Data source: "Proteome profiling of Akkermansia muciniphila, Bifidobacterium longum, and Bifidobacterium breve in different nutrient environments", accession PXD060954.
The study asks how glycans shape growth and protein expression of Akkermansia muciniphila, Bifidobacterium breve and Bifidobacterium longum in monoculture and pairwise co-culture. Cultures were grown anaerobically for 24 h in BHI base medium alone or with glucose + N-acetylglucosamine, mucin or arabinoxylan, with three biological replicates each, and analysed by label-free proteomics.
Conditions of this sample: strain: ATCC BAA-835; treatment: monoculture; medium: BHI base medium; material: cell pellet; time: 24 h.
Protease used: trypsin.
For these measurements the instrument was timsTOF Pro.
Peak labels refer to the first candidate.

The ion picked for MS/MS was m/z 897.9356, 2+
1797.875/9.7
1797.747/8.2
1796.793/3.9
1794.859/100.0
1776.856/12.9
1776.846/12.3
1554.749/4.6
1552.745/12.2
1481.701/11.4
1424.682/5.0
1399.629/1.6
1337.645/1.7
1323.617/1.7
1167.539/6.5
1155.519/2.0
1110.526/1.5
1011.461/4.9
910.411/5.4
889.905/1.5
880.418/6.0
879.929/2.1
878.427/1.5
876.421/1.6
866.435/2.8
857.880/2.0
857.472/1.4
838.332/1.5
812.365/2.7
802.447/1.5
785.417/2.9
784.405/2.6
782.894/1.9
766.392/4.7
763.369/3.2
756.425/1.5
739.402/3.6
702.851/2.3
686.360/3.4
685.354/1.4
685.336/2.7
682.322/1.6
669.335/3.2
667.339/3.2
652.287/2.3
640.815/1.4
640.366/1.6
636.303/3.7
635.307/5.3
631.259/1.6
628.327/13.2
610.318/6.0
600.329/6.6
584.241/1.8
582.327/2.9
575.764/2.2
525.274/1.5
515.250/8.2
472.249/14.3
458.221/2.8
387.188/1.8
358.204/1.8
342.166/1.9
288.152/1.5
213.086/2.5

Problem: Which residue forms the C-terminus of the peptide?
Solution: That is arginine (R).

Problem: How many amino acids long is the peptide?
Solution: It contains 17 residues.

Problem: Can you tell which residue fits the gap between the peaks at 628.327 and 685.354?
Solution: The spacing of 57.027 matches glycine (G), whose residue mass is 57.021.

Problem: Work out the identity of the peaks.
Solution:
- b5, 458.221
- y4, 472.249
- b6, 515.250
- y10-NH3^2, 575.764
- a7, 600.329
- b7-H2O, 610.318
- b7, 628.327
- y5, 635.307
- y11^2, 640.815
- b8-H2O, 667.339
- y12^2, 669.335
- b8, 685.354
- a9, 756.425
- y6, 763.369
- b9, 784.405
- y7, 910.411
- y8, 1011.461
- y9, 1110.526
- y10, 1167.539
- b13, 1323.617
- y12, 1337.645
- y13, 1424.682
- y14, 1481.701
- y15, 1552.745
- parent, 1794.859

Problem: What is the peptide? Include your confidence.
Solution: ELAGSGIGVTM(ox)QYPEAR [99%]

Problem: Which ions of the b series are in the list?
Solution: b5, b6, b7, b8, b9 and b13.

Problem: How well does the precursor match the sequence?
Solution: The theoretical value, m/z 897.9382, yields a relative error of -2.9 ppm.